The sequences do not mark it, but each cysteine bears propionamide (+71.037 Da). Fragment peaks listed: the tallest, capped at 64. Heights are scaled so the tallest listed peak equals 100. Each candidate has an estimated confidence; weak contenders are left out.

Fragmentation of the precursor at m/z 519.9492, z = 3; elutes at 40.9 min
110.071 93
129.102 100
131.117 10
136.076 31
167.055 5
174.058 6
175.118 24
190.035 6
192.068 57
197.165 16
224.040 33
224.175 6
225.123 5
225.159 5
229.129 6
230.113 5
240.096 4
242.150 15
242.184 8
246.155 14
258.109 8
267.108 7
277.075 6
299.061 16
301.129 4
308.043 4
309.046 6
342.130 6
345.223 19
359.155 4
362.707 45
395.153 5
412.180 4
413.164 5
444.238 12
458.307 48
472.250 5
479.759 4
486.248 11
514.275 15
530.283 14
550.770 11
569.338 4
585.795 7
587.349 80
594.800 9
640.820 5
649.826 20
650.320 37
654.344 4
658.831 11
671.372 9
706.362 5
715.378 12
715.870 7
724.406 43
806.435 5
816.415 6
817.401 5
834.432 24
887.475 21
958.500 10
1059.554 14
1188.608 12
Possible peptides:
1. KLQETAYHELVAR [0.99]
Modified residues: none | Formula: C69H112N20O21 | Share of listed intensity explained: 71% | Backbone bonds with an ion: 12 of 12 | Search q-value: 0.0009 | Organism: Mus musculus | Neutral mass: 1556.826 Da | Peptide ends: one end was not made by the enzyme | Stretches of unproven order: none
Fragment assignments: 175.12 is y1+; 246.16 is y2+; 345.22 is y3+; 458.31 is y4+; 587.35 is y5+; 724.41 is y6+; 362.71 is y6++; 887.48 is y7+; 444.24 is y7++; 958.50 is y8+; 479.76 is y8++; 1059.55 is y9+; 530.28 is y9++; 1188.61 is y10+; 594.80 is y10++; 658.83 is y11++; 715.38 is y12++; 242.18 is b2+; 671.37 is b6+; 834.43 is b7+; 486.25 is b8++; 550.77 is b9++; 229.13 is y2-NH3+; 569.34 is y5-H2O+; 585.80 is y10-H2O++; 649.83 is y11-H2O++; 650.32 is y11-NH3++; 706.36 is y12-H2O++; 224.18 is b2-H2O+; 225.16 is b2-NH3+; 654.34 is b6-NH3+; 816.42 is b7-H2O+; 817.40 is b7-NH3+; 806.44 is a7+; 514.28 is p-NH3+++; 230.11 is internal QE-CO; 240.10 is internal QE-H2O; 242.15 is internal LQ; 258.11 is internal QE; 267.11 is internal HE; 301.13 is internal YH; 359.16 is internal QET; 110.07 is imm(H); 136.08 is imm(Y)

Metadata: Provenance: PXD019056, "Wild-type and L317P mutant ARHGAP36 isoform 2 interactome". Source organism: Mus musculus. Sample details: strain: NIH-3T3; material: fibroblast cells; treatment: retroviral transduction of ARHGAP36-LAP; time: 24 hours after transduction; medium: DMEM with 10% calf serum; extract: LAP tandem affinity purification (anti-GFP and S-protein beads), on-bead digest. The enzyme used for digestion was trypsin.